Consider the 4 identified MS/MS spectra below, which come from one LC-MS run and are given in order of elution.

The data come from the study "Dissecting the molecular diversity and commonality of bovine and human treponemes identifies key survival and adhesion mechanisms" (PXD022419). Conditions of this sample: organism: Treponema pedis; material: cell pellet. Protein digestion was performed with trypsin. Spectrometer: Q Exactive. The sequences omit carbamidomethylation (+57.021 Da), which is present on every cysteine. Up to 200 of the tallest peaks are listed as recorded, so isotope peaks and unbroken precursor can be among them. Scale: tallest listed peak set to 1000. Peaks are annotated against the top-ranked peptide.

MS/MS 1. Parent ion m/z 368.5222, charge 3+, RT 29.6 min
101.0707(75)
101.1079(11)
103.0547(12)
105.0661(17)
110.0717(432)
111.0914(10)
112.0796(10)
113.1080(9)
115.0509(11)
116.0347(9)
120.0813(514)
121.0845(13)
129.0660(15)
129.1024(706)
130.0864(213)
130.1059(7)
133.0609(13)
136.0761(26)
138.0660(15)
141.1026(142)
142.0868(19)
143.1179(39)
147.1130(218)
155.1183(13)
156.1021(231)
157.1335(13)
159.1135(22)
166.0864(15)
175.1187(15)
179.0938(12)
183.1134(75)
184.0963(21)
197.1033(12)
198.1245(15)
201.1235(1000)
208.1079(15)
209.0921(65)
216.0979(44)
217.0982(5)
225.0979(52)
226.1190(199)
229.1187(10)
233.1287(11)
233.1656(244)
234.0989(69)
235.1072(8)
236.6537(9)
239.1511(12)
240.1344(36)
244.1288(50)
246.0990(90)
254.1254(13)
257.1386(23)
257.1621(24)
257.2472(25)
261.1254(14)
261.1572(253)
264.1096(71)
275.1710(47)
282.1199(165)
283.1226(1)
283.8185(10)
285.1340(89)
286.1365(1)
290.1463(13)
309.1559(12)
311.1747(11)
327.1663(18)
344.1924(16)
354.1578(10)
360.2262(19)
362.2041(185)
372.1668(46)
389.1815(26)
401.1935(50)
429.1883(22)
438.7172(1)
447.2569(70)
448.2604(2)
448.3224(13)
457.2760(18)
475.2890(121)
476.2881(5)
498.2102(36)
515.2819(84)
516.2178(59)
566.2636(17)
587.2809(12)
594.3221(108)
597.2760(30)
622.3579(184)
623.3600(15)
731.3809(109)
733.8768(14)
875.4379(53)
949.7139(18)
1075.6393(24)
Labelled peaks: 147.1130: y1 +K | 261.1572: y2 +N | 360.2262: y3 +V | 447.2569: y4 +S | 594.3221: y5 +F | 731.3809: y6 +H | 875.4379: y8 +GS | 229.1187: b2 +DI | 129.1024: y1-H2O | 130.0864: y1-NH3 | 244.1288: y2-NH3 | 401.1935: y7-NH3^2+ | 201.1235: a2 | 197.1033: int. SH-CO | 217.0982: int. FS-H2O | 225.0979: int. SH | 235.1072: int. FS | 257.1386: int. HF-CO | 264.1096: int. GSH-H2O | 282.1199: int. GSH | 285.1340: int. HF | 354.1578: int. SHF-H2O | 372.1668: int. SHF | 429.1883: int. GSHF | 101.1079: imm(K) | 110.0717: imm(H) | 120.0813: imm(F) | 121.0845: imm(F) iso1 | 130.1059: y1-H2O iso1 | 283.1226: int. GSH iso1 | 286.1365: int. HF iso1 | 448.2604: y4 iso1
Assignment: DIGSHFSVNK
Assignment confidence: very strong
Other contenders: none close
Calculated mass: 1102.5407 Da
Source protein: Tyrosine--tRNA ligase (tyrS, S6A1P5)

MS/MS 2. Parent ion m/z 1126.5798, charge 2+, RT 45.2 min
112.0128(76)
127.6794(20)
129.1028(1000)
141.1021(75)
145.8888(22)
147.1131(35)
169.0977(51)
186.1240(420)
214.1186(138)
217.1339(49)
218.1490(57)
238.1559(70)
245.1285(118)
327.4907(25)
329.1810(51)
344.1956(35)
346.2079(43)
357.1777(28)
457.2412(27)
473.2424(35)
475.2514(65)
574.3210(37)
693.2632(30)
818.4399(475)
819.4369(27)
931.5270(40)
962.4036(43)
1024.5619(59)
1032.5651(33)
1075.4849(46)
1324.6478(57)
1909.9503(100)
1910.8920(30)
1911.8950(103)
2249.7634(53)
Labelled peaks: 147.1131: y1 +K | 218.1490: y2 +A | 346.2079: y3 +Q | 475.2514: y4 +E | 574.3210: y5 +V | 818.4399: y7 +PF | 931.5270: y8 +L | 1032.5651: y9 +T | 214.1186: b2 +NV | 129.1028: y1-H2O | 329.1810: y3-NH3 | 457.2412: y4-H2O | 186.1240: a2 | 141.1021: int. PA-CO | 169.0977: int. PA | 217.1339: int. PF-CO | 245.1285: int. PF | 344.1956: int. PFV | 357.1777: int. VEQ | 473.2424: int. PFVE | 819.4369: y7 iso1
Assignment: NVKPASTETYETLPFVEQAK
Assignment confidence: strong
Other contenders: none close
Calculated mass: 2251.1372 Da
Source protein: Glycine reductase complex proprotein GrdE2 (grdE-2, S6A1E5)

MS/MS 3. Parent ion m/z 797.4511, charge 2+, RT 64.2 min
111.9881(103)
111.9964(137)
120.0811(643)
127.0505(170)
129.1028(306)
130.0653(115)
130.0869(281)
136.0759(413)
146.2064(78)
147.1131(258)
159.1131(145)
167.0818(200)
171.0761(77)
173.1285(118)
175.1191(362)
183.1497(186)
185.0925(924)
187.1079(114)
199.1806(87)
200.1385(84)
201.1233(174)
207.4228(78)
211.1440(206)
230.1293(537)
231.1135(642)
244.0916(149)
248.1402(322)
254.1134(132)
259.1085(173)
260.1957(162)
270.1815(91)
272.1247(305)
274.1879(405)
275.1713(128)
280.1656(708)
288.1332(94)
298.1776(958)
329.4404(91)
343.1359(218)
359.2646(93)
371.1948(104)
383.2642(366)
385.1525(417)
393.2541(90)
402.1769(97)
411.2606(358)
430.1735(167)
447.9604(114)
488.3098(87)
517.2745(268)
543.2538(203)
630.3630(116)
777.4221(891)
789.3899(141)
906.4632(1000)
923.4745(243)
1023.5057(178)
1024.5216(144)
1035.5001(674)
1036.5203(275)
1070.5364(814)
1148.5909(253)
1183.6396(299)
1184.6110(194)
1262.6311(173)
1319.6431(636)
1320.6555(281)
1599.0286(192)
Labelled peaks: 147.1131: y1 +K | 260.1957: y2 +L | 359.2646: y3 +V | 488.3098: y4 +E | 923.4745: y8 | 1070.5364: y9 +F | 1183.6396: y10 +L | 211.1440: b2 +IP | 298.1776: b3 +S | 411.2606: b4 +I | 129.1028: y1-H2O | 130.0869: y1-NH3 | 906.4632: y8-NH3 | 280.1656: b3-H2O | 393.2541: b4-H2O | 183.1497: a2 | 270.1815: a3 | 383.2642: a4 | 120.0811: imm(F) | 136.0759: imm(Y)
Assignment: IPSILFGTYNEVLK
Assignment confidence: very strong
Other contenders: none close
Calculated mass: 1592.8814 Da
Source protein: Uncharacterized protein (TPE_1720, S6A8P6)
Likely co-fragmented peptide: QFGNLEEFINEVR [z=2] - 175.1191: y1 | 274.1879: y2 | 517.2745: y4 | 777.4221: y6 | 1148.5909: y9 | 1262.6311: y10

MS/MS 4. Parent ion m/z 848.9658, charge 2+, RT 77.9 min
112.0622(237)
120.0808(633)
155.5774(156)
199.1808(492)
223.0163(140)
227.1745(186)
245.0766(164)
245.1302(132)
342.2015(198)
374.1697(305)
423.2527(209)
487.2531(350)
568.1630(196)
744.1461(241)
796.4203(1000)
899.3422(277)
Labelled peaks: 423.2527: y3 +LYK | 796.4203: y6 +PFE | 227.1745: b2 +LL | 342.2015: b3 +D | 199.1808: a2 | 245.0766: int. DE | 245.1302: int. PF | 374.1697: int. PFE | 487.2531: int. LPFE | 120.0808: imm(F)
Assignment: LLDEFAVLPFELYK
Assignment confidence: strong
Other contenders: none close
Calculated mass: 1695.9124 Da
Source protein: N-acetyltransferase domain-containing protein (TPE_2317, S6A4U5)